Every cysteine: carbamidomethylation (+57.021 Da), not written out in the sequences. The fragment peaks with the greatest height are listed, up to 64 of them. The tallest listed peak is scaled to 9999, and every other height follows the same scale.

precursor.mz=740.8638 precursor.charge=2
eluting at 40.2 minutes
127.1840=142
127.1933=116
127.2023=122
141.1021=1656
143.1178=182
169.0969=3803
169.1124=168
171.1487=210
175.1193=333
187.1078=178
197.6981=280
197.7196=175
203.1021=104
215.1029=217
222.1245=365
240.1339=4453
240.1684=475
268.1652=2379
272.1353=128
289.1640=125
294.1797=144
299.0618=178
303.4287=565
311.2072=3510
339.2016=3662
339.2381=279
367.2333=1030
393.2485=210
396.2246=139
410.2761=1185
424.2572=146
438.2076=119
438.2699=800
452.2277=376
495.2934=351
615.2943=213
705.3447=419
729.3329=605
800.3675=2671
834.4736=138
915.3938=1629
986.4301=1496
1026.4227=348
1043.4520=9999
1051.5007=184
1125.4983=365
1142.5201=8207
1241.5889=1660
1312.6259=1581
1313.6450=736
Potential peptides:
1. APAVVGADANYYNR | almost certain, 99%
PTMs: none | Chemical formula: C65H97N19O21 | Calculated monoisotopic mass: 1479.7106 Da | Mass error: +1.6 ppm | Neutral mass: 1479.713 Da
Ions assigned:
* 1043.45 = y9
* 1142.52 = y10
* 240.13 = b3
* 169.10 = b2
* 339.20 = b4
* 311.21 = a4
* 800.37 = y6
* 268.17 = int. PAV
* 1241.59 = y11
* 141.10 = a2
* 915.39 = y7
* 1312.63 = y12
* 986.43 = y8
* 410.28 = a5
* 367.23 = int. PAVV
* 438.27 = b5
* 729.33 = y5
* 705.34 = y13++
* 452.23 = y3
* 222.12 = b3-H2O
* 1125.50 = y10-NH3
* 495.29 = b6
* 1026.42 = y9-NH3
* 175.12 = y1
* 424.26 = int. PAVVG
* 272.14 = y2-NH3
* 289.16 = y2

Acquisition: The digest was prepared with trypsin. Which fragmentation method? HCD.